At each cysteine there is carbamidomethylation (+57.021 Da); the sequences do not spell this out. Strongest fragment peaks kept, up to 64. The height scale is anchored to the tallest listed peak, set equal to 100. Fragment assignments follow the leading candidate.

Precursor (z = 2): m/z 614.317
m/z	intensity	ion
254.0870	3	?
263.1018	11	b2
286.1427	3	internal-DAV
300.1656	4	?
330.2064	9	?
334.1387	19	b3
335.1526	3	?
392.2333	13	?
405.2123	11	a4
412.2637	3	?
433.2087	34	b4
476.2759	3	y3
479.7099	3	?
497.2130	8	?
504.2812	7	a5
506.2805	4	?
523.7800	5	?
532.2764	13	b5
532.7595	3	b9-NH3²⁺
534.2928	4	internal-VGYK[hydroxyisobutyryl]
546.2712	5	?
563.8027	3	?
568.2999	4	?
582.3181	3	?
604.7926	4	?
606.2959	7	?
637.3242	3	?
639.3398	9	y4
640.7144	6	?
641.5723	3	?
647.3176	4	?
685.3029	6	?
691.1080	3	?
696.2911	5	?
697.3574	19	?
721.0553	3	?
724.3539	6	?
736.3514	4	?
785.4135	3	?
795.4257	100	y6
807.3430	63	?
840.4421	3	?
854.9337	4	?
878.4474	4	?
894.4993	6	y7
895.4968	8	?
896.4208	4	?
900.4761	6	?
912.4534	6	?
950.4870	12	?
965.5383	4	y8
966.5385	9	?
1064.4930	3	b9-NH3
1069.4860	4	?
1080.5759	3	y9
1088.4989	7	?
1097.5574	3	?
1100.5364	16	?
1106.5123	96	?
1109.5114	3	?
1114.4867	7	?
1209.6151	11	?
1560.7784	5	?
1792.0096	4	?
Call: FDAVVGYK[hydroxyisobutyryl]DK
Match probability: 85%
Lower-ranked matches: FDAVVGYKDK[hydroxyisobutyryl] [5%]
The doubt is over which residue is modified.
Modifications: hydroxyisobutyrylation on K8
Formula: C57H86N12O18
Matched intensity: 36%
Cleavages seen: 7 of 9
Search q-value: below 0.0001
Protein's organism: Mus musculus

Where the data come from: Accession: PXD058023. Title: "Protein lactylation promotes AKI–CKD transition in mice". The sample comes from Mus musculus. Conditions of this sample: material: kidney. Proteins were digested with trypsin. Acquired on timsTOF Pro. Charge deconvolution was applied to those fragments whose charge was readable.